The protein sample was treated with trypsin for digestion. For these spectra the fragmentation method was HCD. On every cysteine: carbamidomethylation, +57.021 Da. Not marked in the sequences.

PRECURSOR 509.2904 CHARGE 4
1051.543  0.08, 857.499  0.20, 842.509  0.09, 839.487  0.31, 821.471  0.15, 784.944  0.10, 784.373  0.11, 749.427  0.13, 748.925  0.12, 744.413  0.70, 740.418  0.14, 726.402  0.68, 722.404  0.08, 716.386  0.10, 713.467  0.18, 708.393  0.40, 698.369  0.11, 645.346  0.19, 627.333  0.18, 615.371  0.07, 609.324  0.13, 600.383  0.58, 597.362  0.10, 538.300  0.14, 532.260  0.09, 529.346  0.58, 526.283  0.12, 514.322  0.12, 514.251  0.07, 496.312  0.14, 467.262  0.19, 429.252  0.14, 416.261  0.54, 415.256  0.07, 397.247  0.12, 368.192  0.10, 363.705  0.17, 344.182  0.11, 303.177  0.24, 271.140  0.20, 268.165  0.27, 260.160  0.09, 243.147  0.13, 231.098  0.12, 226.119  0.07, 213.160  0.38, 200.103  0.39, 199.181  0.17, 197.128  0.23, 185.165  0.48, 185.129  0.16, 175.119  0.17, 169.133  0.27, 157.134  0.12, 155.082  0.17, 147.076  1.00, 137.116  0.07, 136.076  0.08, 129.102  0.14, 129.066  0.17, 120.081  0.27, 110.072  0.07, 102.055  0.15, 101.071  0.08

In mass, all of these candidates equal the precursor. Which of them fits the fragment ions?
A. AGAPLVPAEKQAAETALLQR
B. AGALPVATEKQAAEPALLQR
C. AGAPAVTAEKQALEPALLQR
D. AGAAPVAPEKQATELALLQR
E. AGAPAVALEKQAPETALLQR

Answer D: AGAAPVAPEKQATELALLQR.

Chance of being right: 99%
Peak labels: {"a2+": 101.071, "immonium E": 102.055, "b2+": 129.066, "y1+": 175.119, "b3+": 200.103, "a4+": 243.147, "int APV": 268.165, "b4+": 271.140, "y2+": 303.177, "int TEL": 344.182, "b5+": 368.192, "y3+": 416.261, "b6+": 467.262, "y4+": 529.346, "b7+": 538.300, "y5+": 600.383, "y6+": 713.467, "y13-NH3++": 740.418, "y13++": 748.925, "y13++ 13C": 749.427, "y7+": 842.509}